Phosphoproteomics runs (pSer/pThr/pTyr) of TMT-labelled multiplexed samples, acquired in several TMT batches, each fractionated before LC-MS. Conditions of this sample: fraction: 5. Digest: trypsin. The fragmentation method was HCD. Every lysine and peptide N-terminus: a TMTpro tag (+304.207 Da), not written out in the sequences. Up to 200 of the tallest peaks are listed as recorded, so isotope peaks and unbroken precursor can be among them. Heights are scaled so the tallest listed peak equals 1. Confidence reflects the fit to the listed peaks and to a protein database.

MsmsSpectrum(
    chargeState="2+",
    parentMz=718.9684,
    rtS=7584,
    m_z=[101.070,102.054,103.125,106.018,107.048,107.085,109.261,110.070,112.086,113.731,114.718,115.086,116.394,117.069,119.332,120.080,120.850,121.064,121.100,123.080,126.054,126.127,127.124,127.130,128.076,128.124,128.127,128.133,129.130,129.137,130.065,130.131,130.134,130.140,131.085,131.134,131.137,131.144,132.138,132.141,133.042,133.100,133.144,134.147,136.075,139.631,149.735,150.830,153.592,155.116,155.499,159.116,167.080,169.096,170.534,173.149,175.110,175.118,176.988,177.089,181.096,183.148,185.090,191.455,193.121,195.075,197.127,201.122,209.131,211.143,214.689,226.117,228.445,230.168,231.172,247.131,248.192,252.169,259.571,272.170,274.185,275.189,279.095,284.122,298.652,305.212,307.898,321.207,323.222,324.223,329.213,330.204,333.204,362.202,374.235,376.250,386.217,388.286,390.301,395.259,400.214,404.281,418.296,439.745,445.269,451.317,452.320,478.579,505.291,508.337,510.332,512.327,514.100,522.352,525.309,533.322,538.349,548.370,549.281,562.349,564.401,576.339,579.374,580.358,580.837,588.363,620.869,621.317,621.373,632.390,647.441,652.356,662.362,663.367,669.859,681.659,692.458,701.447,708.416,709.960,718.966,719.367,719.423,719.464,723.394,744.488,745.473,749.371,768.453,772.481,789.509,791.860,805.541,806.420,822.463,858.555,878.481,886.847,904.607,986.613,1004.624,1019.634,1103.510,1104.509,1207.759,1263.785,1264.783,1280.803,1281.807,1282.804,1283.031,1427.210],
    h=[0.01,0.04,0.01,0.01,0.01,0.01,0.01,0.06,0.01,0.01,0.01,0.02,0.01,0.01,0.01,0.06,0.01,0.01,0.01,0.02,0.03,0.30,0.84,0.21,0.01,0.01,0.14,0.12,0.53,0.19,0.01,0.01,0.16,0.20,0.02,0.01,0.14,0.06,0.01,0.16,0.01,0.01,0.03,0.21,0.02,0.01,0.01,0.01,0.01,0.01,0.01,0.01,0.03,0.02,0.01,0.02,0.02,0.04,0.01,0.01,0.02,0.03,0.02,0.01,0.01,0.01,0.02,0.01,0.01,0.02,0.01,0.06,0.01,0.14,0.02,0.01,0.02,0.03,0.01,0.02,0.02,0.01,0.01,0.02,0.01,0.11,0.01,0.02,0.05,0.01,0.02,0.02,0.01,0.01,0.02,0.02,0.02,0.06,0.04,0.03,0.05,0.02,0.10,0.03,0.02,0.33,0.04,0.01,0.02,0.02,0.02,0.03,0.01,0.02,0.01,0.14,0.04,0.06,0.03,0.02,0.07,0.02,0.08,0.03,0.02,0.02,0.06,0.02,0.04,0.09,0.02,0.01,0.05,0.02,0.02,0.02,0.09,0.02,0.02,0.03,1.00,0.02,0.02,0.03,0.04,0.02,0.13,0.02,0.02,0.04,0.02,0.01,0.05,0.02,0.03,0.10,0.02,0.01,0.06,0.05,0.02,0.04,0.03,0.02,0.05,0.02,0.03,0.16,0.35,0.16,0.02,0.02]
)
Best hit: LDVLLQK, very strong
Monoisotopic mass: 1435.9259 Da
Precursor mass error: -2.6 ppm
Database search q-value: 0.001
Precursor neutral mass: 1435.922 Da
Stretches of unproven order: none
Assigned peaks: 451.32 (y1), 579.37 (y2), 692.46 (y3), 805.54 (y4), 904.61 (y5), 1019.63 (y6), 418.30 (b1), 533.32 (b2), 632.39 (b3), 745.47 (b4), 858.56 (b5), 986.61 (b6), 562.35 (y2-17), 390.30 (a1), 709.96 (precursor-18^2), 718.97 (precursor^2), 101.07 (Q immonium), 305.21 (whole tag), 126.13 (reporter), 127.12 (reporter), 127.13 (reporter), 128.12 (reporter), 128.13 (reporter), 128.13 (reporter), 129.13 (reporter), 129.14 (reporter), 130.13 (reporter), 130.13 (reporter), 130.14 (reporter), 131.13 (reporter), 131.14 (reporter), 131.14 (reporter), 132.14 (reporter), 132.14 (reporter), 133.14 (reporter), 134.15 (reporter), 452.32 (y1 iso1), 719.46 (precursor^2 iso1)